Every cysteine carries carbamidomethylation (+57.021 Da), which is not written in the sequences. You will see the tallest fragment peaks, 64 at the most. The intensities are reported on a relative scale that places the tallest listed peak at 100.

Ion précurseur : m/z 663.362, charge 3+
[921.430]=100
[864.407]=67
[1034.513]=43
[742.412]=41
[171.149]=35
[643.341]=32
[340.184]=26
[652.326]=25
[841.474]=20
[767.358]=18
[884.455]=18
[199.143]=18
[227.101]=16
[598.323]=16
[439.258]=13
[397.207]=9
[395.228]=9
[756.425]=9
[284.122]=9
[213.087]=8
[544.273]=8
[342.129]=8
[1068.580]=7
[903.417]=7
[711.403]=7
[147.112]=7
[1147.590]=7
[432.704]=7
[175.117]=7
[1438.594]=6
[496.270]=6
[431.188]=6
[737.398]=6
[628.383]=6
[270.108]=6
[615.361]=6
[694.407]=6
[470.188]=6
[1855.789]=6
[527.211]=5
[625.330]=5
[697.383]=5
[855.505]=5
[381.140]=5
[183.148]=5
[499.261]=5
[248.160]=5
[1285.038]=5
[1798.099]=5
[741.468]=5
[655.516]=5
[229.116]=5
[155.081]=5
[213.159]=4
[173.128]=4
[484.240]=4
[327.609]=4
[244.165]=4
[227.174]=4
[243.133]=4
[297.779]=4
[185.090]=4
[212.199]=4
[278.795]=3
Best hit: VVFGPELVLLGPDEQFTK
ID confidence: 99%
PTMs: none; Monoisotopic mass: 1987.0666 Da; Intensity explained: 67%; Bond coverage: 11 of 17; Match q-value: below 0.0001; From protein: MVP (MEDL_1334, A0A8S3PPQ6); Protein's organism: Mytilus edulis; Measured neutral mass: 1987.064 Da; Order not shown by the fragments: F3-L7, E14-Q15
Peak identities:
147.11 y1
155.08 int. GP
171.15 a2
185.09 int. PD-CO
199.14 b2
213.09 int. PD
213.16 int. LV
227.10 int. PE
227.17 int. LL
243.13 int. EL
248.16 y2
270.11 int. GPD
284.12 int. GPE
340.18 int. PEL
342.13 int. PDE
395.23 y3
397.21 int. GPEL
432.70 y7 2+
470.19 int. PDEQ
652.33 y5
742.41 b7
767.36 y6
841.47 b8
864.41 y7
903.42 y8-H2O
921.43 y8
1034.51 y9
1147.59 y10

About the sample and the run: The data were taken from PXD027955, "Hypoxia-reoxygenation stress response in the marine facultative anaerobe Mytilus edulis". The biological source of the sample is Mytilus edulis. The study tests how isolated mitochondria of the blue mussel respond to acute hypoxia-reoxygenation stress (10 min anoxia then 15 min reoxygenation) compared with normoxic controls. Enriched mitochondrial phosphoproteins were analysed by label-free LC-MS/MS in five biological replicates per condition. Proteins were proteolysed with trypsin. Recorded on Q Exactive.